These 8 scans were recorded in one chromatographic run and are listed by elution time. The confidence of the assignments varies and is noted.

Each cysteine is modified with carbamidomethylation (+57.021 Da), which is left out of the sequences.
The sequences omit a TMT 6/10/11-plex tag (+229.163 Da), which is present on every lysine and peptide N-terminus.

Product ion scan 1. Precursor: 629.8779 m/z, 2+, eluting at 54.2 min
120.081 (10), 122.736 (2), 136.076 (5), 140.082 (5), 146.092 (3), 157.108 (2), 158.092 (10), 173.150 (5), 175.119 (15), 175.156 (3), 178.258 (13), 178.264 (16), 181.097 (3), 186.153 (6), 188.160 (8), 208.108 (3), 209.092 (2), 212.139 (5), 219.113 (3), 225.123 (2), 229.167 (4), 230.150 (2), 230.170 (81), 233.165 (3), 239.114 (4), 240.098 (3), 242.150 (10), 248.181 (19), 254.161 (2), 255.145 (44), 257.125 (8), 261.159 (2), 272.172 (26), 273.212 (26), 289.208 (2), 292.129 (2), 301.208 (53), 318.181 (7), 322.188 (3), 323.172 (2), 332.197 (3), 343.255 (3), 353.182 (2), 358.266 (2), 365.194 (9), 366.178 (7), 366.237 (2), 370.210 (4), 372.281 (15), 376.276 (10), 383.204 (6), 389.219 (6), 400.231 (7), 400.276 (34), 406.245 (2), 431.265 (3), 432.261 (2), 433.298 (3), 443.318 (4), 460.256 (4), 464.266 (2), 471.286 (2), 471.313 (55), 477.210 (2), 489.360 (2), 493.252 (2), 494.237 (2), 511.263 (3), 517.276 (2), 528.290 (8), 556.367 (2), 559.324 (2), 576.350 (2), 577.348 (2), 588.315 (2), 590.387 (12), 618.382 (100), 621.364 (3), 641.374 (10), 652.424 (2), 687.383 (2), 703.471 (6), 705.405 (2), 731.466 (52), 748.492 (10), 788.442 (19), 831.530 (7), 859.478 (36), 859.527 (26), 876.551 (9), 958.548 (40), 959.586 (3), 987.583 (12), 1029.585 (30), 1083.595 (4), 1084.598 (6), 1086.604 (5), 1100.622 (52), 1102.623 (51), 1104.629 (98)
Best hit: AVAFLQQPR - almost certain, 99%
Modifications: only the fixed ones
Precursor error: +1.3 ppm
Matched intensity: 63%
Bonds covered: 8 of 8
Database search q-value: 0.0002
Order not fixed by the main ion series: none
Annotated peaks:
- y1, 175.119
- y2, 272.172
- y3, 400.231
- y4, 528.290
- y5, 641.374
- y6, 788.442
- y7, 859.478
- y8, 958.548
- b1, 301.208
- b2, 400.276
- b3, 471.313
- b4, 618.382
- b5, 731.466
- b6, 859.527
- b7, 987.583
- y1-H2O, 157.108
- y1-NH3, 158.092
- y2-H2O, 254.161
- y2-NH3, 255.145
- y3-NH3, 383.204
- y4-NH3, 511.263
- a1, 273.212
- a2, 372.281
- a3, 443.318
- a4, 590.387
- a5, 703.471
- a6, 831.530
- a7, 959.586
- precursor-NH3(2+), 621.364
- AF internal, 219.113
- FL-CO internal, 233.165
- LQ internal, 242.150
- QQ internal, 257.125
- FL internal, 261.159
- VAF internal, 318.181
- AFL internal, 332.197
- LQQ internal, 370.210
- FLQ internal, 389.219
- VAFL internal, 431.265
- AFLQ internal, 460.256
- FLQQ internal, 517.276
- F immonium, 120.081
- whole tag, 230.170

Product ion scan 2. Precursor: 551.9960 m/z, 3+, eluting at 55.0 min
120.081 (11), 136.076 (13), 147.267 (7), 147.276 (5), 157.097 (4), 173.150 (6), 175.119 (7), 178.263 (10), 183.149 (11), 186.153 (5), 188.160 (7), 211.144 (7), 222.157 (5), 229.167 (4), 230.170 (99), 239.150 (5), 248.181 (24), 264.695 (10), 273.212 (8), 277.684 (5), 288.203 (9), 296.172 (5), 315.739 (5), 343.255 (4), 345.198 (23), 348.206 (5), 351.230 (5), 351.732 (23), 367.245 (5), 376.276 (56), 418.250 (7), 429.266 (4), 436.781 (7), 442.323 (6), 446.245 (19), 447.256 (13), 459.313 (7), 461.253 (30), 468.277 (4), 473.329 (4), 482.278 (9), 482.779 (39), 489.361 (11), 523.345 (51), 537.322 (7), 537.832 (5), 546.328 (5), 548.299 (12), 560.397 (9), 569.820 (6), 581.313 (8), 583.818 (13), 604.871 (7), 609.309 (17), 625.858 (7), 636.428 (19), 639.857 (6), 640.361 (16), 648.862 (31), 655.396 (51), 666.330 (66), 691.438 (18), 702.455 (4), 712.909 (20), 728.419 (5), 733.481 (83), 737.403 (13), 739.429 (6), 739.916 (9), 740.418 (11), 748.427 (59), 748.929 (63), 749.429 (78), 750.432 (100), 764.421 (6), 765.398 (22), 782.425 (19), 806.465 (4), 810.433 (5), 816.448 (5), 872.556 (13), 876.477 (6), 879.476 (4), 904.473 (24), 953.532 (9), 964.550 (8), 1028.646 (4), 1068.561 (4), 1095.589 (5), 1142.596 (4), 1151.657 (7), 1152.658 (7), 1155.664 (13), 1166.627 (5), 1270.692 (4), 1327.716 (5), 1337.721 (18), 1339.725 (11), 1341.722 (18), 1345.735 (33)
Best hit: DTYGVRPLFK - almost certain, 99%
Modifications: only the fixed ones
Precursor error: +0.4 ppm
Matched intensity: 40%
Bonds covered: 9 of 9
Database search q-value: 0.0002
Protein match: Asparagine synthetase [glutamine-hydrolyzing] (ASNS, P19891)
Organism: Cricetulus griseus
Order not fixed by the main ion series: none
Annotated peaks:
- y1, 376.276
- y2, 523.345
- y3, 636.428
- y4, 733.481
- y4(2+), 367.245
- y8(2+), 604.871
- y9(2+), 655.396
- b1, 345.198
- b2, 446.245
- b3, 609.309
- b4, 666.330
- b5, 765.398
- b6(2+), 461.253
- b9(2+), 639.857
- y5-NH3, 872.556
- y5-NH3(2+), 436.781
- y7-NH3, 1028.646
- b6-NH3, 904.473
- a2, 418.250
- a3, 581.313
- a5, 737.403
- F immonium, 120.081
- Y immonium, 136.076
- whole tag, 230.170
Another precursor seems to contribute: KDFDMALK [z=3] - y2 489.361, y3 560.397, y4 691.438, b2 702.455, y5 806.465, y6 953.532, b4 964.550, y7 1068.561, b5 1095.589, b6 1166.627

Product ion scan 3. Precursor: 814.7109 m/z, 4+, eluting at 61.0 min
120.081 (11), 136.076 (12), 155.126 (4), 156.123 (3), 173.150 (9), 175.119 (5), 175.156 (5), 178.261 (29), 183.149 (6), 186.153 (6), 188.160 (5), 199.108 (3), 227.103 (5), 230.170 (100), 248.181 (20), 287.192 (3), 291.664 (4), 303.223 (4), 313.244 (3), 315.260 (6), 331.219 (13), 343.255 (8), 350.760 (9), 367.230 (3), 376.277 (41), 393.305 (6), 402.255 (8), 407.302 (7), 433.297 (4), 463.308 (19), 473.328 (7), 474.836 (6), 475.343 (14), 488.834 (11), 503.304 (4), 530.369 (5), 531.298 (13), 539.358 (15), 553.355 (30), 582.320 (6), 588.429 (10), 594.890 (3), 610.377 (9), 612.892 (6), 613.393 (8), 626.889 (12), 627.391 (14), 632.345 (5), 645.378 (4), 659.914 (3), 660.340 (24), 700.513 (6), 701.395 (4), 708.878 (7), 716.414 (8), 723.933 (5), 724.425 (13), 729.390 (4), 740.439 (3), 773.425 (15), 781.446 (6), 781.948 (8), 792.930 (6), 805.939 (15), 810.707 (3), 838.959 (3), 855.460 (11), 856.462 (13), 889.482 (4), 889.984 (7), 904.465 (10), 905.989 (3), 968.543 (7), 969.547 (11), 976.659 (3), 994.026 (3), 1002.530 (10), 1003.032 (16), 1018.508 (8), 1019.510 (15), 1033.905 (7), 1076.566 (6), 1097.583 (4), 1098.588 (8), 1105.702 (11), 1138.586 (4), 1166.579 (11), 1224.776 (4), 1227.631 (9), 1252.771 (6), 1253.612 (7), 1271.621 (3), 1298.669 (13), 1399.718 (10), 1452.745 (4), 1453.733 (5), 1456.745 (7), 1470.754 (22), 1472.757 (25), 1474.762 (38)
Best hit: IKIYEFPETDDEEENKLVK - almost certain, 99%
Modifications: only the fixed ones
Precursor error: +1.5 ppm
Matched intensity: 39%
Bonds covered: 15 of 18
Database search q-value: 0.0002
Order not fixed by the main ion series: P7-E8, N15-K16
Annotated peaks:
- y1, 376.277
- y2, 475.343
- y3, 588.429
- y5(2+), 530.369
- y6(2+), 594.890
- y8(2+), 723.933
- y9(2+), 781.446
- y10(2+), 838.959
- y11(2+), 889.482
- y13(2+), 1002.530
- b1, 343.255
- b2, 700.513
- b2(2+), 350.760
- b3(2+), 407.302
- b4, 976.659
- b4(2+), 488.834
- b5, 1105.702
- b5(2+), 553.355
- b6, 1252.771
- b6(2+), 626.889
- y13-NH3(2+), 994.026
- b9-NH3(2+), 781.948
- a1, 315.260
- a6, 1224.776
- F immonium, 120.081
- Y immonium, 136.076
- whole tag, 230.170
- b6(2+)+i, 627.391
- y11(2+)+i, 889.984
- y13(2+)+i, 1003.032

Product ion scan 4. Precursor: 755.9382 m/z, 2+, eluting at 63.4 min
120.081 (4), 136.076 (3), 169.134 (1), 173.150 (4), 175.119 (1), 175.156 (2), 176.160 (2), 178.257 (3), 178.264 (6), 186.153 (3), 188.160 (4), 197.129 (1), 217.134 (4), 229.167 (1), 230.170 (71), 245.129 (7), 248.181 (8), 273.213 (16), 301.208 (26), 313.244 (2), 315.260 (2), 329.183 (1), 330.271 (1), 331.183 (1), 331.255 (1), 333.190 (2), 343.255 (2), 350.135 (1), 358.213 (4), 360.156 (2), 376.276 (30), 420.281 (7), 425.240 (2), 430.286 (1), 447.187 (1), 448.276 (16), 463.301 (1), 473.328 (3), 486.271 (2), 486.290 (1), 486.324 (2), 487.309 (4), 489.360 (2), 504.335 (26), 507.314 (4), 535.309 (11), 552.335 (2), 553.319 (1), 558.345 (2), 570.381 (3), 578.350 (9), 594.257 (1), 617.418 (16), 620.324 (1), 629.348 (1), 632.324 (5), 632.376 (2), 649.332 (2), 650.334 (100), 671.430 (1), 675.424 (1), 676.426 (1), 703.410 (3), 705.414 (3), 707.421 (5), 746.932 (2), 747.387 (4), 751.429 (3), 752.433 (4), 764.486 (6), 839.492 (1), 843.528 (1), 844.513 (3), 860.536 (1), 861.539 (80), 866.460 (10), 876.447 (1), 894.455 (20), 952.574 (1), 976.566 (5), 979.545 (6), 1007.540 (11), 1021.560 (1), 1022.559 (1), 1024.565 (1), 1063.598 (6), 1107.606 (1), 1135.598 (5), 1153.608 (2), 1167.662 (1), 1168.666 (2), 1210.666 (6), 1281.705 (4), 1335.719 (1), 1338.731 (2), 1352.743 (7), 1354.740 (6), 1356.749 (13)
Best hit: AFSDPFIQK - almost certain, 99%
Modifications: only the fixed ones
Precursor error: +1.4 ppm
Matched intensity: 77%
Bonds covered: 8 of 8
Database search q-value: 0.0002
Order not fixed by the main ion series: none
Annotated peaks:
- y1, 376.276
- y2, 504.335
- y3, 617.418
- y4, 764.486
- y5, 861.539
- y6, 976.566
- y7, 1063.598
- y8, 1210.666
- b1, 301.208
- b2, 448.276
- b3, 535.309
- b4, 650.334
- b5, 747.387
- b6, 894.455
- b7, 1007.540
- b8, 1135.598
- y2-H2O, 486.324
- y2-NH3, 487.309
- y5-NH3, 844.513
- b4-H2O, 632.324
- b6-H2O, 876.447
- a1, 273.213
- a2, 420.281
- a3, 507.314
- a6, 866.460
- a7, 979.545
- a8, 1107.606
- precursor-H2O(2+), 746.932
- PF-CO internal, 217.134
- PF internal, 245.129
- FSD internal, 350.135
- PFI internal, 358.213
- DPF internal, 360.156
- FSDP internal, 447.187
- PFIQ internal, 486.271
- F immonium, 120.081
- whole tag, 230.170

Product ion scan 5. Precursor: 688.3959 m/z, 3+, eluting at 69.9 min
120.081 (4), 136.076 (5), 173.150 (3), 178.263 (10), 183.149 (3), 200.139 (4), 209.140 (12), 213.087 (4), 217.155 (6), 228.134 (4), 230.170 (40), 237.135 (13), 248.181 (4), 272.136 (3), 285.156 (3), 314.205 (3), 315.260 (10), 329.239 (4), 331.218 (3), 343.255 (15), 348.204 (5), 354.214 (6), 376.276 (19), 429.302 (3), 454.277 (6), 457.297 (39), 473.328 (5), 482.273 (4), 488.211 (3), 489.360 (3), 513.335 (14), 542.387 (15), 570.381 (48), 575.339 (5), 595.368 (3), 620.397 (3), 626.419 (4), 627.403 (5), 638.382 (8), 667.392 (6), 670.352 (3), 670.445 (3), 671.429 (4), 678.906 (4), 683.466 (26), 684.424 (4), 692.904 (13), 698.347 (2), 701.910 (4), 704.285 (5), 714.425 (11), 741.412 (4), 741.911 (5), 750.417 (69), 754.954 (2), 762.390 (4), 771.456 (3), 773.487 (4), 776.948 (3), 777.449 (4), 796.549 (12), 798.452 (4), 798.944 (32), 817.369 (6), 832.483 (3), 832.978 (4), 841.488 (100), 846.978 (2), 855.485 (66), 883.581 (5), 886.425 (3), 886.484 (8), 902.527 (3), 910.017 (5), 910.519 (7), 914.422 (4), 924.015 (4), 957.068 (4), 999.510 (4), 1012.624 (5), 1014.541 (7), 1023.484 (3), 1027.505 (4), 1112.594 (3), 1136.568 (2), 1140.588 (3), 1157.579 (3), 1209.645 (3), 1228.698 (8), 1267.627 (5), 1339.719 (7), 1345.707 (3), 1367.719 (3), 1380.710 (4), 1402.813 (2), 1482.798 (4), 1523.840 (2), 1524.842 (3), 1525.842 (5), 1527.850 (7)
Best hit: INIILSETDRDPLHVV - almost certain, 99%
Modifications: only the fixed ones
Precursor error: +1.6 ppm
Matched intensity: 55%
Bonds covered: 13 of 15
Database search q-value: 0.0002
Protein match: NIF3-like protein 1 (Nif3l1, G3HUK8)
Organism: Cricetulus griseus
Order not fixed by the main ion series: T8-D9
Annotated peaks:
- y2, 217.155
- y3, 354.214
- y11, 1267.627
- y12, 1380.710
- b1, 343.255
- b2, 457.297
- b3, 570.381
- b4, 683.466
- b5, 796.549
- b6, 883.581
- b7, 1012.624
- b9, 1228.698
- b10(2+), 692.904
- b11(2+), 750.417
- b12(2+), 798.944
- b13(2+), 855.485
- b14(2+), 924.015
- b11-NH3, 1482.798
- b11-H2O(2+), 741.412
- b11-NH3(2+), 741.911
- b13-NH3(2+), 846.978
- a1, 315.260
- a2, 429.302
- a3, 542.387
- NI-CO internal, 200.139
- HV-CO internal, 209.140
- DP internal, 213.087
- NI internal, 228.134
- HV internal, 237.135
- DR internal, 272.136
- ILS internal, 314.205
- PLH internal, 348.204
- RDPL internal, 482.273
- TDRD internal, 488.211
- whole tag, 230.170

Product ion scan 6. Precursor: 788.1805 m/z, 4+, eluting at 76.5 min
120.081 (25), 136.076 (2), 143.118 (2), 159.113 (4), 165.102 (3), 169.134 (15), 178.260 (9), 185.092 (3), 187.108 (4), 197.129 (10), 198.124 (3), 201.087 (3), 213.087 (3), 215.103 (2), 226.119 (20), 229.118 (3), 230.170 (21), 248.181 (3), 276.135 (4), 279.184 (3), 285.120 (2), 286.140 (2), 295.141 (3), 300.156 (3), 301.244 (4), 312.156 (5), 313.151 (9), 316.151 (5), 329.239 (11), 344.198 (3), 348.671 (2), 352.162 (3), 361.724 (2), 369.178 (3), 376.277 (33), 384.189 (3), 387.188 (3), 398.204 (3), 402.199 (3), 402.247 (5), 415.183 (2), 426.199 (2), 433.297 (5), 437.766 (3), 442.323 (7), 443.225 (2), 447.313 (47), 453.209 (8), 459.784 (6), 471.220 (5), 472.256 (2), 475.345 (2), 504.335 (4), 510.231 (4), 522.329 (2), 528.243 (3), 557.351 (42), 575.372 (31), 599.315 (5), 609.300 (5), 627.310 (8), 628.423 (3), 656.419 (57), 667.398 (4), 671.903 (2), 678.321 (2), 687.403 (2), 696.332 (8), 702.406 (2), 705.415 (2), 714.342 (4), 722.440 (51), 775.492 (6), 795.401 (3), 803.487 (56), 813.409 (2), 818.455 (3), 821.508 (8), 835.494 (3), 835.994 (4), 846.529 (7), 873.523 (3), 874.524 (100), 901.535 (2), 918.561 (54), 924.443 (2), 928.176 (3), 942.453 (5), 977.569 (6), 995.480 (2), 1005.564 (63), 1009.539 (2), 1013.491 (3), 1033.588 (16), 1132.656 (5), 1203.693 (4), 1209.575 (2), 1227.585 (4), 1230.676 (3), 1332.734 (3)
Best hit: VIDVFAMPQSGTGVSVEAVDPVFQAK - almost certain, 99%
Modifications: only the fixed ones
Precursor error: +1.4 ppm
Matched intensity: 83%
Bonds covered: 18 of 25
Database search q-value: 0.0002
Protein match: 26S proteasome non-ATPase regulatory subunit 14 (Psmd14, G3I179)
Organism: Cricetulus griseus
Order not fixed by the main ion series: P8-Q9, S10-V16
Annotated peaks:
- y1, 376.277
- y2, 447.313
- y3, 575.372
- y4, 722.440
- y4(2+), 361.724
- y5, 821.508
- y6, 918.561
- y6(2+), 459.784
- y7, 1033.588
- y8, 1132.656
- y9, 1203.693
- y10, 1332.734
- b1, 329.239
- b2, 442.323
- b3, 557.351
- b4, 656.419
- b5, 803.487
- b6, 874.524
- b7, 1005.564
- b9, 1230.676
- y4-NH3, 705.415
- y6-NH3, 901.535
- a1, 301.244
- a4, 628.423
- a5, 775.492
- a6, 846.529
- a7, 977.569
- VS-CO internal, 159.113
- PV-CO internal, 169.134
- DP-CO internal, 185.092
- VS internal, 187.108
- PV internal, 197.129
- PQ-CO internal, 198.124
- EA internal, 201.087
- DP internal, 213.087
- DV internal, 215.103
- PQ internal, 226.119
- ID internal, 229.118
- FQ internal, 276.135
- AVD internal, 286.140
- PQS-H2O internal, 295.141
- VEA internal, 300.156
- VDP internal, 312.156
- PQS internal, 313.151
- SVE internal, 316.151
- PVF internal, 344.198
- SVEA internal, 387.188
- EAVD internal, 415.183
- PQSGT internal, 471.220
- PVFQ internal, 472.256
- PQSGTG internal, 528.243
- F immonium, 120.081
- whole tag, 230.170

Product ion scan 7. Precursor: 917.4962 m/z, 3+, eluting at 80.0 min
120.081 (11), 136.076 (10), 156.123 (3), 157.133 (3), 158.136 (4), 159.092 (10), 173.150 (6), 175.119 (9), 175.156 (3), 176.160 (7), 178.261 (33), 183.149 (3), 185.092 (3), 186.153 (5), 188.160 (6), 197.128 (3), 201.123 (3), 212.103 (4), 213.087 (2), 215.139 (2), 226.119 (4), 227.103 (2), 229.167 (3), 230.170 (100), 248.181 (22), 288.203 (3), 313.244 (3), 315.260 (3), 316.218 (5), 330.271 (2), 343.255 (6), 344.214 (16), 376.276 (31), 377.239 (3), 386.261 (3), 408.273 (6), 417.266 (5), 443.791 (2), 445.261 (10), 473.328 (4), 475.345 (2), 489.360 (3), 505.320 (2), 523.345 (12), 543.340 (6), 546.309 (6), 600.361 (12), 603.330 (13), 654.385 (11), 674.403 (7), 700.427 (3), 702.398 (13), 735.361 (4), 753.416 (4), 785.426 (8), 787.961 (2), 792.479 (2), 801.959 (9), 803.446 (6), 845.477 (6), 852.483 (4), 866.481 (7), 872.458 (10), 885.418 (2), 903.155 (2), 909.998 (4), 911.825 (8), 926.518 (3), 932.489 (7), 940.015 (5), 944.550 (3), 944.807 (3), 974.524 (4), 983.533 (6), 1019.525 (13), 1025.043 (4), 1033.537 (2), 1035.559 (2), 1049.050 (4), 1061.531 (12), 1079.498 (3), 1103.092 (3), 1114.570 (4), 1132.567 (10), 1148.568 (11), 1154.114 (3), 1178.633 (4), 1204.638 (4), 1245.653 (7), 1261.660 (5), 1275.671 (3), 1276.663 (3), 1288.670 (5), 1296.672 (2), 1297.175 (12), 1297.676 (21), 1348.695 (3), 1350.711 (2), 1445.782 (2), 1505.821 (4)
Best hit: NTTGVTEEALKEFSMMFK - almost certain, 99%
Modifications: only the fixed ones
Precursor error: +1.0 ppm
Matched intensity: 56%
Bonds covered: 17 of 17
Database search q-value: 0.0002
Order not fixed by the main ion series: none
Annotated peaks:
- y1, 376.276
- y2, 523.345
- y3, 654.385
- y4, 785.426
- y5, 872.458
- y6, 1019.525
- y7, 1148.568
- y8, 1505.821
- y8(2+), 753.416
- y10(2+), 845.477
- y11(2+), 909.998
- y12(2+), 974.524
- y13(2+), 1025.043
- y15(2+), 1103.092
- b1, 344.214
- b2, 445.261
- b3, 546.309
- b4, 603.330
- b5, 702.398
- b6, 803.446
- b7, 932.489
- b8, 1061.531
- b9, 1132.567
- b10, 1245.653
- b11(2+), 801.959
- b12(2+), 866.481
- b13(2+), 940.015
- b14(2+), 983.533
- b15(2+), 1049.050
- b16(2+), 1114.570
- a1, 316.218
- a2, 417.266
- a5, 674.403
- a8, 1033.537
- precursor-NH3(3+), 911.825
- VT internal, 201.123
- F immonium, 120.081
- whole tag, 230.170

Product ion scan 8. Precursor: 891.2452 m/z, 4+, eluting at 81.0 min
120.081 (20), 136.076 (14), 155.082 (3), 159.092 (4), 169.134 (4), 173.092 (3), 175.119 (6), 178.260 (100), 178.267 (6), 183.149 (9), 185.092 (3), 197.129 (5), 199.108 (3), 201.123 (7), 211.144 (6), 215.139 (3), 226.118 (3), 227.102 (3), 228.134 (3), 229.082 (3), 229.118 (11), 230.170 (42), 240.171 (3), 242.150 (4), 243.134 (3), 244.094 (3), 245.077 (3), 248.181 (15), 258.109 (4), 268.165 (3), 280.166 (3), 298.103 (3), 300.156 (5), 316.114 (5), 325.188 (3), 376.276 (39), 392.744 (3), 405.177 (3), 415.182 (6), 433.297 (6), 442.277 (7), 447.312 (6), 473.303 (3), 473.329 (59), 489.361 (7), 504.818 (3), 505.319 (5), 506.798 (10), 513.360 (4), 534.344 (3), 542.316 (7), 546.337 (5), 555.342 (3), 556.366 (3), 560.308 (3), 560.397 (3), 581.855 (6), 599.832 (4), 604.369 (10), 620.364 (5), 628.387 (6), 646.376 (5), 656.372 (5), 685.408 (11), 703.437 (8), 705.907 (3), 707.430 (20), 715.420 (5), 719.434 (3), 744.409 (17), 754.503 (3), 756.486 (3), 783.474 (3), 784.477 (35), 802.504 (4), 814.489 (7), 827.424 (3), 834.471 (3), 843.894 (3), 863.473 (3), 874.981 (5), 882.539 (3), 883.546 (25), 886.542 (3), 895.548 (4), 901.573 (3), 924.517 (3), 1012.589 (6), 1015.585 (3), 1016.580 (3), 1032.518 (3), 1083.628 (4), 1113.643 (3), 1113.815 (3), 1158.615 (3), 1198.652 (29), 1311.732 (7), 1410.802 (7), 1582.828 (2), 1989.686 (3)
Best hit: GLIDGVVEADLVEALQEFGPISYVVVM[+15.9949]PK - about even, 60% / GLIDGVVEADLVEALQEFGP[+15.9949]ISYVVVMPK - less likely, 35%
The doubt is over which residue is modified.
Annotated peaks (top candidate):
- y1, 376.276
- y2, 473.329
- y3, 620.364
- y4, 719.434
- b3, 513.360
- b4, 628.387
- b5, 685.408
- b6, 784.477
- b7, 883.546
- b8, 1012.589
- b9, 1083.628
- b10, 1198.652
- b11, 1311.732
- b12, 1410.802
- y3-CH4SO, 556.366
- y5-CH4SO, 754.503
- a6, 756.486
- GPI internal, 268.165
- EAD-H2O internal, 298.103
- VEA internal, 300.156
- EAD internal, 316.114
- QEF internal, 405.177
- VEAD internal, 415.182
- PISYV internal, 560.308
- F immonium, 120.081
- Y immonium, 136.076
- whole tag, 230.170

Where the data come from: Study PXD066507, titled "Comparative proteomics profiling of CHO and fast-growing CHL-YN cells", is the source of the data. Organism: Cricetulus griseus. The sample: tmt channels: CHO-K1-IgG cells, CHL-YN-IgG cells, lung tissue (triplicates); fraction: 12. Digestion of the proteins employed trypsin. The peptide ions were fragmented by HCD; the mass spectrometer was Orbitrap Fusion Lumos.